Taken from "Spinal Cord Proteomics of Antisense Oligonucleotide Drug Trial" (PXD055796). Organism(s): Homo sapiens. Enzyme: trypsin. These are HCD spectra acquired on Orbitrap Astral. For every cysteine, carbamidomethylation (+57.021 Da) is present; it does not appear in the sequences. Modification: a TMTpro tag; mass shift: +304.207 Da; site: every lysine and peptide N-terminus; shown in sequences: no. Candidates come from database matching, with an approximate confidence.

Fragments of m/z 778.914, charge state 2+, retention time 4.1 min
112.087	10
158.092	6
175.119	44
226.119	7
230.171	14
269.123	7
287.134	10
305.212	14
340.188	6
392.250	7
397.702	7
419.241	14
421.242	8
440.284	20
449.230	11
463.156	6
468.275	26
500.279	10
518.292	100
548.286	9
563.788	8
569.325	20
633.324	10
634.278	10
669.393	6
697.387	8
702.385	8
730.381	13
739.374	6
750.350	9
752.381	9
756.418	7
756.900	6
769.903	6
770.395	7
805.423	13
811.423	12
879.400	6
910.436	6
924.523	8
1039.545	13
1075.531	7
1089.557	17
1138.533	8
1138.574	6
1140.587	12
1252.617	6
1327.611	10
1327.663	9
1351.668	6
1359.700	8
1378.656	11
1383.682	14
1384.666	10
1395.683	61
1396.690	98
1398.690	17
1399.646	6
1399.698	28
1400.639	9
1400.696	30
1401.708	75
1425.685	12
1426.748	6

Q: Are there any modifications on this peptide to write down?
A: None to report.

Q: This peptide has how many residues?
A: Residues: 10.

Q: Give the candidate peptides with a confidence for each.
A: YTQNIDTLER
Match probability: 99%

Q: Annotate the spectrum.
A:
175.12 y1 +R
518.29 y4 +TLE
633.32 y5 +D
1089.56 y9
468.28 b1 +Y
569.33 b2 +T
697.39 b3 +Q
811.42 b4 +N
924.52 b5 +I
1039.55 b6 +D
1140.59 b7 +T
158.09 y1-NH3
287.13 y2-NH3
500.28 y4-H2O
440.28 a1
669.39 a3
769.90 precursor-H2O++
770.40 precursor-NH3++
112.09 imm R-NH3

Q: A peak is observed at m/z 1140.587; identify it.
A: m/z 1140.587: b7, the first 7 residues (YTQNIDT), charge 1+.

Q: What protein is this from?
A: NAD-dependent protein deacetylase sirtuin-2 (SIRT2, Q8IXJ6), residues 165 to 174.